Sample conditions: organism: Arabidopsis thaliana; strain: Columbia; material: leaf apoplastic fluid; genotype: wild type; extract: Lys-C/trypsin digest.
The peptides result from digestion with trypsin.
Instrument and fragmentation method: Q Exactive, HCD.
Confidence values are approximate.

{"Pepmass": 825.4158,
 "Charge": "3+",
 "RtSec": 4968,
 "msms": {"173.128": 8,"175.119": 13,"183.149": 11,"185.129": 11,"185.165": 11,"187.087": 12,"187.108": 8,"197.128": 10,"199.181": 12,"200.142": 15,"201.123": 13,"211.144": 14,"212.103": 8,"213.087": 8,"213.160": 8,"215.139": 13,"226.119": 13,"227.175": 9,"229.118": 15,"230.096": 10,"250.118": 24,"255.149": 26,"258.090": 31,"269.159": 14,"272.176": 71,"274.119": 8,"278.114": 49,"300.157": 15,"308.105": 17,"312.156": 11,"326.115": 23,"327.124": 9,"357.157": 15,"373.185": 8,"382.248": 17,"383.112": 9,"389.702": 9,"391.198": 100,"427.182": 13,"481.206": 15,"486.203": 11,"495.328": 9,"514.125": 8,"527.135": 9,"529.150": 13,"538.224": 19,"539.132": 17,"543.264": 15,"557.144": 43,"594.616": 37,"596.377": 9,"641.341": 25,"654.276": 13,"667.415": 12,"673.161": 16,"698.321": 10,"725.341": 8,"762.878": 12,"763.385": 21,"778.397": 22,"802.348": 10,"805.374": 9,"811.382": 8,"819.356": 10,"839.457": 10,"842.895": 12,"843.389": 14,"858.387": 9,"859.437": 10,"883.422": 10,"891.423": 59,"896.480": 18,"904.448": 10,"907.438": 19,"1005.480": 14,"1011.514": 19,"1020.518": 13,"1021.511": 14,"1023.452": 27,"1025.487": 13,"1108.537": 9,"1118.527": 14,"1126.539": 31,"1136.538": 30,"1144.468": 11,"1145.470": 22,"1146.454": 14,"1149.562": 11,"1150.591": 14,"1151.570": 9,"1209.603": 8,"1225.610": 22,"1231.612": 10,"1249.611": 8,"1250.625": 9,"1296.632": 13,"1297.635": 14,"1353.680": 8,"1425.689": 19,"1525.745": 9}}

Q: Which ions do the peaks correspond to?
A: {"185.13": "b2", "269.16": "y2", "300.16": "b3", "382.25": "y3", "495.33": "y4", "543.26": "b5", "596.38": "y5", "667.42": "y6", "811.38": "b9", "839.46": "y8", "896.48": "y9", "1011.51": "y10", "1023.45": "b11", "1108.54": "y11-H2O", "1118.53": "b12-H2O", "1126.54": "y11", "1136.54": "b12", "1225.61": "y12", "1231.61": "b13-H2O", "1249.61": "b13"}

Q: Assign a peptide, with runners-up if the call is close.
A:
  ALDWGPGGGPDLIVDDGGDATLLIH (0.99)